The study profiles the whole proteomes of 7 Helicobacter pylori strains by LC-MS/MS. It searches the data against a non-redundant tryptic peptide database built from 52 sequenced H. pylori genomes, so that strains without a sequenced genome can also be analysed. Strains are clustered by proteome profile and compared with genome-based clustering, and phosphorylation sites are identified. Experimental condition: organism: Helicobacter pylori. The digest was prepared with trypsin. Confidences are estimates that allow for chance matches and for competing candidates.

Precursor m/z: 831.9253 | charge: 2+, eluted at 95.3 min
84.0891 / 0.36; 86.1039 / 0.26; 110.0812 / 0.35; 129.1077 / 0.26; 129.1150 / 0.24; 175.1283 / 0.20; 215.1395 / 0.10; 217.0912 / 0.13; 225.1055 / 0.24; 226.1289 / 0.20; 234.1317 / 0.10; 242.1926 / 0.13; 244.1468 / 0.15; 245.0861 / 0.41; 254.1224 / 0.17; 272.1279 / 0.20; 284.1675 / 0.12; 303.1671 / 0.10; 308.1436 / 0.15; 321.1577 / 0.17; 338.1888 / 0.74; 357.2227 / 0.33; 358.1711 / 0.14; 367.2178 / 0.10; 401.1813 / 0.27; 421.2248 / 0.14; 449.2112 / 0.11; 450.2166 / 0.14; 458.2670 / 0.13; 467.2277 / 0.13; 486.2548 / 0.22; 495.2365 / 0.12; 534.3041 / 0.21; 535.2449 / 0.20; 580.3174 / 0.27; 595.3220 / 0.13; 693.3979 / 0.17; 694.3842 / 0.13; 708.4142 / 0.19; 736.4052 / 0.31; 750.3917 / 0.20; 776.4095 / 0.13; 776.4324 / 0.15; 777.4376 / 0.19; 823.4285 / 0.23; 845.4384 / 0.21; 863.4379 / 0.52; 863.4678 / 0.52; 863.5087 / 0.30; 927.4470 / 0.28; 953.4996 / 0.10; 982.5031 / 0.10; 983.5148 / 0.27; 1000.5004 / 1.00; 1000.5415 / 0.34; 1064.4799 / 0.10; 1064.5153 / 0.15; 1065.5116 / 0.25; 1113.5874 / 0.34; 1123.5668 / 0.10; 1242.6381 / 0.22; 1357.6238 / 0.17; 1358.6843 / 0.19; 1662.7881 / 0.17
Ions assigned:
129.1150,Imm-R
242.1926,b2
321.1577,y2-NH3
338.1888,y2
357.2227,b3
449.2112,y3-H2O
450.2166,y3-NH3
458.2670,a4
467.2277,y3
486.2548,b4
580.3174,y4
693.3979,y5
708.4142,a6
736.4052,b6
776.4324,y6-CH4SO
823.4285,b7
863.4678,y7-CH4SO
927.4470,y7
1000.5415,y8-CH4SO
1064.5153,y8
1065.5116,b9-H2O
Candidates:
1. LKDEIHSM(+15.99)IIEYR (prob. 0.99)
Molecular formula: C73H119N19O23S
Calculated mass: 1661.8447 Da
Intensity explained: 36%
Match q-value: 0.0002
Order not shown by the fragments: L1-K2, Y12-R13